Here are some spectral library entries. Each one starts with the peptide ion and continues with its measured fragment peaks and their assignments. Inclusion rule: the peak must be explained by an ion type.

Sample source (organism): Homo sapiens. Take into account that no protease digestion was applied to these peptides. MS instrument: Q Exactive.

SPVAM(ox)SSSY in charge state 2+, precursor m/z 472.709
peak 136.076 86 = Imm-Y
peak 157.097 16 = a2
peak 169.134 7 = internal PV-CO
peak 182.081 100 = y1
peak 185.092 14 = b2
peak 197.128 6 = internal PV
peak 219.080 11 = internal AM(ox)
peak 235.074 7 = internal M(ox)S
peak 251.102 13 = y2-H2O
peak 266.150 10 = b3-H2O
peak 268.166 8 = internal PVA
peak 269.113 41 = y2
peak 284.161 14 = b3
peak 288.101 5 = internal AM(ox)S-H2O
peak 306.112 12 = internal AM(ox)S
peak 318.148 4 = internal VAM(ox)
peak 337.187 3 = b4-H2O
peak 355.197 29 = b4
peak 415.201 9 = internal PVAM(ox)
peak 438.233 7 = b5-CH4SO
peak 484.223 15 = b5-H2O
peak 502.233 37 = b5
peak 571.254 26 = b6-H2O
peak 589.266 17 = b6
peak 658.285 24 = b7-H2O
peak 676.300 4 = b7
peak 699.330 4 = b8-CH4SO
peak 745.316 13 = b8-H2O
Estimated probability: 0.98

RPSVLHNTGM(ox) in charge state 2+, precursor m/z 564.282
peak 159.076 2 = y2-CH4SO
peak 166.053 6 = y1
peak 216.096 3 = internal NT
peak 223.073 6 = y2
peak 252.108 2 = internal HN
peak 254.159 2 = b2
peak 324.122 5 = y3
peak 420.153 2 = y4-H2O
peak 437.703 2 = y8(2+)
peak 438.161 2 = y4
peak 440.263 5 = b4
peak 511.223 2 = y5-CH4SO
peak 525.345 4 = a5
peak 553.345 20 = b5
peak 575.218 5 = y5
peak 662.402 7 = a6
peak 673.368 2 = b6-NH3
peak 688.293 2 = y6
peak 690.400 50 = b6
peak 804.439 53 = b7
peak 810.399 2 = y8-CH4SO
peak 887.474 9 = b8-H2O
peak 905.488 36 = b8
peak 944.495 10 = b9-H2O
peak 962.505 24 = b9
peak 1127.550 100 = p
Estimated probability: 0.99

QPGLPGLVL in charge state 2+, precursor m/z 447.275
peak 155.081 5 = internal PG
peak 208.107 4 = b2-H2O
peak 209.092 4 = b2-NH3
peak 213.160 1 = y2-H2O
peak 226.118 2 = b2
peak 231.170 24 = y2
peak 268.165 22 = internal PGL
peak 283.140 2 = b3
peak 325.186 2 = internal GLPG
peak 367.233 13 = internal PGLV
peak 368.231 2 = a4
peak 378.213 15 = b4-H2O
peak 379.196 31 = b4-NH3
peak 396.223 34 = b4
peak 422.236 3 = internal PGLPG
peak 438.271 2 = p-H2O(2+)
peak 476.248 3 = b5-NH3
peak 498.327 3 = y5
peak 532.287 17 = b6-H2O
peak 533.271 47 = b6-NH3
peak 535.324 10 = internal PGLPGL
peak 550.297 41 = b6
peak 635.386 23 = a7
peak 645.370 67 = b7-H2O
peak 663.381 100 = b7
peak 734.455 7 = a8
peak 744.439 23 = b8-H2O
peak 762.450 16 = b8
Estimated probability: 0.99